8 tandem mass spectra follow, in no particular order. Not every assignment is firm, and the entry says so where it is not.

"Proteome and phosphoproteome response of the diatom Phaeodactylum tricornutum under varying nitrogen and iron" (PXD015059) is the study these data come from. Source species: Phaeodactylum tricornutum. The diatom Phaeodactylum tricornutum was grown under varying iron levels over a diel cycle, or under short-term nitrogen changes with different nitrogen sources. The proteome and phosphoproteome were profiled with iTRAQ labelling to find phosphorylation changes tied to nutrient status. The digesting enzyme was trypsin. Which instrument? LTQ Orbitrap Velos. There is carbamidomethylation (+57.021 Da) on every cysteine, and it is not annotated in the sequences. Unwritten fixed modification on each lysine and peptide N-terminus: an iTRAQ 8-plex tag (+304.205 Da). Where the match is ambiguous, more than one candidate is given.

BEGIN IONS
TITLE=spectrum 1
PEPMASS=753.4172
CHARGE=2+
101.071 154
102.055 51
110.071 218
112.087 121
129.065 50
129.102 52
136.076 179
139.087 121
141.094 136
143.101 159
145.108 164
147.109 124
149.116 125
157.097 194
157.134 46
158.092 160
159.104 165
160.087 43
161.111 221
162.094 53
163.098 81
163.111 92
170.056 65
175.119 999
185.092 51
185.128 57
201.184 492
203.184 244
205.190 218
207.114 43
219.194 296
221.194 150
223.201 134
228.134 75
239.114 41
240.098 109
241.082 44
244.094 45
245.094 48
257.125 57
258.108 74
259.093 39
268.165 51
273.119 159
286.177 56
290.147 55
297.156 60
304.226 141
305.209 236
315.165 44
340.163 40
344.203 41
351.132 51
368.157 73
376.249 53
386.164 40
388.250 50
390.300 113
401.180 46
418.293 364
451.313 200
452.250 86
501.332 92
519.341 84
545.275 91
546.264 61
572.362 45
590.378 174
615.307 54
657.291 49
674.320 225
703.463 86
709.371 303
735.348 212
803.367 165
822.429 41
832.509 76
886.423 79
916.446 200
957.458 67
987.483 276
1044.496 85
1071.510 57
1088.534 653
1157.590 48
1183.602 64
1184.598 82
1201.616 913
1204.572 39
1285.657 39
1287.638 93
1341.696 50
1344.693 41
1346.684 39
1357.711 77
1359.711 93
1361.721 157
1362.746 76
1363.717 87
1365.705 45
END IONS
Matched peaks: 175.119 (y1); 1088.534 (y9); 418.293 (b1); 987.483 (y8); 674.320 (y5); 916.446 (y7); 590.378 (b3); 803.367 (y6); 158.092 (y1-NH3); 273.119 (y2-NH3); 101.071 (Imm-Q); 112.087 (Imm-R-NH3); 390.300 (a1); 501.332 (b2-H2O); 703.463 (b4); 519.341 (b2); 832.509 (b5); 368.157 (internal-EQQ-H2O); 546.264 (y4); 1071.510 (y9-NH3); 286.177 (internal-TAL); 290.147 (y2); 268.165 (internal-TAL-H2O); 102.055 (Imm-E); 657.291 (y5-NH3); 401.180 (y3-NH3); 572.362 (b3-H2O); 386.164 (internal-EQQ)
Sequences that fit:
- LTALEQQQN(+0.98)R 98%
Mods: deamidation on N9
Theoretical neutral mass: 1504.8152 Da

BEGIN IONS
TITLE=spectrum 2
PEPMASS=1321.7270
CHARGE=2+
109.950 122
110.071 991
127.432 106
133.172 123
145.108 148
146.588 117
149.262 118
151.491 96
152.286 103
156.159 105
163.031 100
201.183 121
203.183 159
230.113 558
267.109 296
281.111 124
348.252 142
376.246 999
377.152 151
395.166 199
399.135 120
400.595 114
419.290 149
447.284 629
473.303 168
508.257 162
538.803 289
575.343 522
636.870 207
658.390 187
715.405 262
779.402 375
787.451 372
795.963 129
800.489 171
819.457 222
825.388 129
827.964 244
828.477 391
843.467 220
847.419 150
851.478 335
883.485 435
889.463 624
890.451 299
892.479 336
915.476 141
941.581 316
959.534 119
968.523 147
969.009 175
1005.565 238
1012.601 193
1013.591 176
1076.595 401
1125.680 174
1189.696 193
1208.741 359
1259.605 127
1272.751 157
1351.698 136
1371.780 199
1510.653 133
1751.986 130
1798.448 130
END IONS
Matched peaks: 376.246 (b1); 110.071 (Imm-H); 447.284 (b2); 575.343 (b3); 1076.595 (b8); 779.402 (b5); 892.479 (b6); 715.405 (b5-CH4SO); 1005.565 (b7); 843.467 (b13++); 395.166 (internal-HEQ); 1012.601 (b8-CH4SO); 1189.696 (b9); 1125.680 (b9-CH4SO); 377.152 (internal-HEQ-H2O); 419.290 (a2); 348.252 (a1)
Sequences that fit:
- AAQM(+15.99)GILALMVHEQLGVSLLPQ(+0.98) at M+2 40%

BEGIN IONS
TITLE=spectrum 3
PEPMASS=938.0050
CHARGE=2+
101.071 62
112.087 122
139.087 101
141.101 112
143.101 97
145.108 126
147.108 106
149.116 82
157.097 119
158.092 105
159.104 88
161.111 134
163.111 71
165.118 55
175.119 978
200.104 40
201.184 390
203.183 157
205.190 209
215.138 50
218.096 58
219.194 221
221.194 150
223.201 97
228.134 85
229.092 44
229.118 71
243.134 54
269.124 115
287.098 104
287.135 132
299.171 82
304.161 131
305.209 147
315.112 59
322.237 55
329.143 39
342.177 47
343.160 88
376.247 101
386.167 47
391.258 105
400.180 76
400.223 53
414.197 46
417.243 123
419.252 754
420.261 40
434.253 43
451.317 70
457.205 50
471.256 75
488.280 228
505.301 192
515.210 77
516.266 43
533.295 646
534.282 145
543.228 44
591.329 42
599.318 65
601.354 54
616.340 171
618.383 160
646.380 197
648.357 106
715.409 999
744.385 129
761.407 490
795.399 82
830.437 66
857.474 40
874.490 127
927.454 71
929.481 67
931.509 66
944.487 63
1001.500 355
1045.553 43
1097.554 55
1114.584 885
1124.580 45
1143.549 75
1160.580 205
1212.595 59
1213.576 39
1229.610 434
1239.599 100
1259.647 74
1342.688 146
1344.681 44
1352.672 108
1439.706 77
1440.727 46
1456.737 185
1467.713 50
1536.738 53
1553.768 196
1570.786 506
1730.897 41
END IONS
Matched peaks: 715.409 (y6); 175.119 (y1); 1114.584 (y10); 419.252 (b1); 533.295 (b2); 761.407 (b4); 1229.610 (y11); 1001.500 (y9); 488.280 (y4); 1160.580 (b8); 646.380 (b3); 505.301 (a2); 1456.737 (y13); 616.340 (y5); 618.383 (a3); 305.209 (tag ion); 1342.688 (y12); 287.135 (y2-NH3); 304.161 (y2); 744.385 (b4-NH3); 874.490 (b5); 417.243 (y3); 112.087 (Imm-R-NH3); 158.092 (y1-NH3); 391.258 (a1); 287.098 (internal-GND); 343.160 (internal-NID); 228.134 (internal-NI); 299.171 (internal-VQA); 1439.706 (y13-NH3); 400.180 (internal-DLGN); 1143.549 (b8-NH3); 471.256 (y4-NH3); 1259.647 (b9); 229.118 (internal-ID); 927.454 (y8-NH3); 929.481 (parent-NH3++); 830.437 (y7); 931.509 (b6); 599.318 (y5-NH3); 944.487 (y8); 101.071 (Imm-Q); 1212.595 (y11-NH3); 1097.554 (y10-NH3); 243.134 (internal-LQ(+0.98)); 400.223 (y3-NH3); 457.205 (internal-NDVQ); 215.138 (internal-LQ(+0.98)-CO); 386.167 (internal-GNDV); 1440.727 (b11-H2O); 414.197 (internal-DVQA); 516.266 (b2-NH3); 1045.553 (b7); 200.104 (internal-QA); 857.474 (b5-NH3); 329.143 (internal-NDV)
Sequences that fit:
- NNIDLGNDVQALQ(+0.98)R 99%
Mods: deamidation on Q13
Theoretical neutral mass: 1873.9801 Da

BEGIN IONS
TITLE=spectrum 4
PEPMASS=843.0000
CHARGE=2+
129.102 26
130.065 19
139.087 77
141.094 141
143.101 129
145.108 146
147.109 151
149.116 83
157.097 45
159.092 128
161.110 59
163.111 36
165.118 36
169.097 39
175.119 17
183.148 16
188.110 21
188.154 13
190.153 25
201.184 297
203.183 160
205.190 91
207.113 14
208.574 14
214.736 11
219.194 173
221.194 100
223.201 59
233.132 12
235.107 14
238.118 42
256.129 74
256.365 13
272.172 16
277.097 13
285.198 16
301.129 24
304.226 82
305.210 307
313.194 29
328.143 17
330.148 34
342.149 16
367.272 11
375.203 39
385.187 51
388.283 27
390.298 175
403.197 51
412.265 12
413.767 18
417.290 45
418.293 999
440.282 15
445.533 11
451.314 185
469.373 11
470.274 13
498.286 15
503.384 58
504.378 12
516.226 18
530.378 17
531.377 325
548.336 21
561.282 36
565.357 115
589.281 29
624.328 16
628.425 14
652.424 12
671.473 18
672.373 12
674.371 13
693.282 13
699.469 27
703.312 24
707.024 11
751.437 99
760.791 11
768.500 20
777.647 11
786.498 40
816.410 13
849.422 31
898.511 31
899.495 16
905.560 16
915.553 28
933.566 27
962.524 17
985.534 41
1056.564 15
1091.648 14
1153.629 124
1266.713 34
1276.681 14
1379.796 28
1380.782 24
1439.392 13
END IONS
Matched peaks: 418.293 (b1); 531.377 (b2); 305.210 (tag ion); 451.314 (y1); 390.298 (a1); 159.092 (Imm-W); 1153.629 (y7); 565.357 (y2); 751.437 (y3); 256.129 (internal-PAS); 503.384 (a2); 403.197 (internal-PASF); 238.118 (internal-PAS-H2O); 985.534 (y5); 786.498 (b5); 169.097 (internal-PA); 1266.713 (y8); 898.511 (y4); 915.553 (b6-H2O); 699.469 (b4); 933.566 (b6); 703.312 (internal-PASFWN); 301.129 (internal-WN); 548.336 (y2-NH3); 768.500 (b5-H2O); 671.473 (a4); 1056.564 (y6); 628.425 (b3); 235.107 (internal-SF); 207.113 (internal-SF-CO)
Sequences that fit:
- ILPASFWNK at M+1 99%
Mods: only the fixed ones
Theoretical neutral mass: 1682.9969 Da

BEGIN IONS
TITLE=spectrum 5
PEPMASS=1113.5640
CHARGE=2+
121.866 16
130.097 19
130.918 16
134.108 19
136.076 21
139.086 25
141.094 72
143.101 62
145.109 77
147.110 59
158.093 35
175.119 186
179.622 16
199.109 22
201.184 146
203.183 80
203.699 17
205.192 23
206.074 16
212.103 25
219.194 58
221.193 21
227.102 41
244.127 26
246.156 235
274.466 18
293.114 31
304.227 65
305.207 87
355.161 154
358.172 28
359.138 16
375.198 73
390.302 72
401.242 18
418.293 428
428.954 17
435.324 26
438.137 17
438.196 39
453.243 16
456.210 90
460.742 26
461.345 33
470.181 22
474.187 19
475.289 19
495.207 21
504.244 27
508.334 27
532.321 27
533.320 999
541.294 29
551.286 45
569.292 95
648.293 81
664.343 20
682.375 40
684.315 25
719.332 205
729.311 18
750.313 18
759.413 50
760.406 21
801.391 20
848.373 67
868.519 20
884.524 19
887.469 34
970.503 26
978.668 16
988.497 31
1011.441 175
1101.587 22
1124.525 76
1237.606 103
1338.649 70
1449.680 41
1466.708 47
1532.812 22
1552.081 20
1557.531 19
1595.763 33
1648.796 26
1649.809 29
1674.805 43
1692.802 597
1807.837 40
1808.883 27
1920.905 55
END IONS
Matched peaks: 533.320 (b2); 1692.802 (y15); 418.293 (b1); 246.156 (y2); 719.332 (y7); 175.119 (y1); 1011.441 (y9); 355.161 (internal-PEQ); 1237.606 (y11); 569.292 (internal-PEQTL); 456.210 (internal-PEQT); 648.293 (y6); 1124.525 (y10); 375.198 (y3); 390.302 (a1); 1338.649 (y12); 848.373 (y8); 759.413 (b4); 1466.708 (y13); 1674.805 (y15-H2O); 1449.680 (y13-NH3); 227.102 (internal-PE); 682.375 (internal-PEQTLI); 1807.837 (y16); 158.093 (y1-NH3); 887.469 (b5); 1595.763 (y14); 293.114 (internal-YE); 358.172 (y3-NH3); 504.244 (y4); 970.503 (b6-H2O); 199.109 (internal-PE-CO); 136.076 (Imm-Y)
Sequences that fit:
- LDPEQTLIYEAGSEEAR at M+1 99%
Mods: only the fixed ones
Theoretical neutral mass: 2224.1166 Da

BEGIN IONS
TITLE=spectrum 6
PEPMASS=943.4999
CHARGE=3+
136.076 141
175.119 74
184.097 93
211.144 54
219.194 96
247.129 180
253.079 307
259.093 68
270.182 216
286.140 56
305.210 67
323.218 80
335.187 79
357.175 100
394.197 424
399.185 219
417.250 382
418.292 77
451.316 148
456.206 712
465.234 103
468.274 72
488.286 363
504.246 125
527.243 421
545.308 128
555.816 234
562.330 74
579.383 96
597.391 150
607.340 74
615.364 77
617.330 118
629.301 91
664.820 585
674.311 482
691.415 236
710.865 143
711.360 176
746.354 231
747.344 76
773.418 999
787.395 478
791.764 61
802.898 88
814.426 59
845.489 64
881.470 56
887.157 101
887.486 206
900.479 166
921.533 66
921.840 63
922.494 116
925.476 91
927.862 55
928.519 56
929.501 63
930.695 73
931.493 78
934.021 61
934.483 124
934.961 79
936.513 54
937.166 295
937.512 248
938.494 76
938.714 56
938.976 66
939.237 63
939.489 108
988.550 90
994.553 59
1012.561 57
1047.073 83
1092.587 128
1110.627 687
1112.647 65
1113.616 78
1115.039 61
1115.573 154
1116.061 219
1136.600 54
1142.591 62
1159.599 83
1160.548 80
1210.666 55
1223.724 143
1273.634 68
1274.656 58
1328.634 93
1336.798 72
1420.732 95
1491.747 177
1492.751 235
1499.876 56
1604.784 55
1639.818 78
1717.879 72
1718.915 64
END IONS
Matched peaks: 1110.627 (y10); 787.395 (y7); 937.166 (parent-H2O+++); 555.816 (y10++); 900.479 (y8); 1223.724 (y11); 136.076 (Imm-Y); 1328.634 (b11); 1159.599 (y22-NH3++); 175.119 (y1); 1717.879 (b14); 1336.798 (y12); 305.210 (tag ion); 814.426 (b5); 1499.876 (y13); 1604.784 (b13)
Sequences that fit:
- STYSANGSGQAYIIPLLDNVIGNR at M+1 90%
Mods: only the fixed ones
Theoretical neutral mass: 2826.4819 Da

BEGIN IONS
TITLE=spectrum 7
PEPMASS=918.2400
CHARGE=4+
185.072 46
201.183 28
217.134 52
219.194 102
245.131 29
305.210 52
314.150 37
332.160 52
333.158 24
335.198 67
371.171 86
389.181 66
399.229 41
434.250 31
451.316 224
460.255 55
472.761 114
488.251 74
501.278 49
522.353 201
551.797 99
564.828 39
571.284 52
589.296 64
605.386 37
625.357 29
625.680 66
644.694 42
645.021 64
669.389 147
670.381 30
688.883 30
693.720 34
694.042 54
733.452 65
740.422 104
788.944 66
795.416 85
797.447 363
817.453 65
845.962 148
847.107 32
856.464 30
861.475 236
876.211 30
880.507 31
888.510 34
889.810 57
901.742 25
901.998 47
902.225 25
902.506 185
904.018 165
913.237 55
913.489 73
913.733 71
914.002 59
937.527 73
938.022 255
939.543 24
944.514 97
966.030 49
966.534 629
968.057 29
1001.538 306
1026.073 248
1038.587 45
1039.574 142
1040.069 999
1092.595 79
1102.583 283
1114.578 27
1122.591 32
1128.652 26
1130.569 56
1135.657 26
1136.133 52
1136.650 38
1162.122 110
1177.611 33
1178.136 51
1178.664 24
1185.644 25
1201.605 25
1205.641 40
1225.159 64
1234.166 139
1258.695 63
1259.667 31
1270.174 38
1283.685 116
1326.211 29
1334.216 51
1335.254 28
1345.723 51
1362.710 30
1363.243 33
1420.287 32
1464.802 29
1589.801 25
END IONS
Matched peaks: 1040.069 (b14++); 966.534 (b13++); 797.447 (y5); 1001.538 (y7); 1102.583 (y8); 938.022 (b12++); 451.316 (y1); 522.353 (y2); 902.506 (b11++); 845.962 (b10++); 669.389 (y3); 1234.166 (b18++); 1283.685 (b19++); 472.761 (y6++); 1162.122 (b16++); 740.422 (y4); 551.797 (y8++); 944.514 (y6); 795.416 (y13++); 488.251 (internal-PFSGV); 913.489 (parent-NH3++++); 913.733 (parent-NH3++++ 13C); 335.198 (y3++); 788.944 (b8++); 389.181 (internal-PFSG); 817.453 (b9++); 733.452 (y5-CH4SO); 1225.159 (b18-H2O++); 589.296 (internal-PFSGVT); 913.237 (parent-H2O++++); 332.160 (internal-PFS); 305.210 (tag ion); 1334.216 (b20++); 1345.723 (y11); 501.278 (y7++); 901.998 (parent-CH4SO++++ 13C); 1038.587 (y8-CH4SO); 399.229 (y5++); 1205.641 (b17++); 564.828 (b4++); 605.386 (y3-CH4SO); 314.150 (internal-PFS-H2O); 434.250 (b1); 688.883 (b6++); 1362.710 (b21++); 1128.652 (b4); 1589.801 (y13); 901.742 (parent-CH4SO++++)
Sequences that fit:
- EFKDTFSLGGLAGFPFSGVTGFGAM(+15.99)AK at M+2 99%
Mods: oxidation on M25
Theoretical neutral mass: 3666.9524 Da

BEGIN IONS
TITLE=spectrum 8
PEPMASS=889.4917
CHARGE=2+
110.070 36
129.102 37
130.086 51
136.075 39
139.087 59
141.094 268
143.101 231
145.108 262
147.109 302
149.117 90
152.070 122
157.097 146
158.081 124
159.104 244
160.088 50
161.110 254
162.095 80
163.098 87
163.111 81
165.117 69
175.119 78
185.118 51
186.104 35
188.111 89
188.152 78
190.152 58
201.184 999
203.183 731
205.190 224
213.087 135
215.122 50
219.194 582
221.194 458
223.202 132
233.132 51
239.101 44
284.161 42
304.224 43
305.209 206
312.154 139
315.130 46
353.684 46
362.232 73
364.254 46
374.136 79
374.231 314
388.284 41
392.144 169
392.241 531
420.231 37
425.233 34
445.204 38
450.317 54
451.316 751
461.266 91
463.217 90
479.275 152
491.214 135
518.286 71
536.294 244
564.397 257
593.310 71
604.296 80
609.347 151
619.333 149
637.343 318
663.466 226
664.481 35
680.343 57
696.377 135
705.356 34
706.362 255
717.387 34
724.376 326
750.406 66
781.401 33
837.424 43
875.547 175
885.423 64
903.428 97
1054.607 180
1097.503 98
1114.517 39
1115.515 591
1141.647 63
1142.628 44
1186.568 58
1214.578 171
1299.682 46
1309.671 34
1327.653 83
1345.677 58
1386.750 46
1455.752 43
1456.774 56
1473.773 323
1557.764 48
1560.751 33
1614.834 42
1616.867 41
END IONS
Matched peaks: -
Sequences that fit: unknown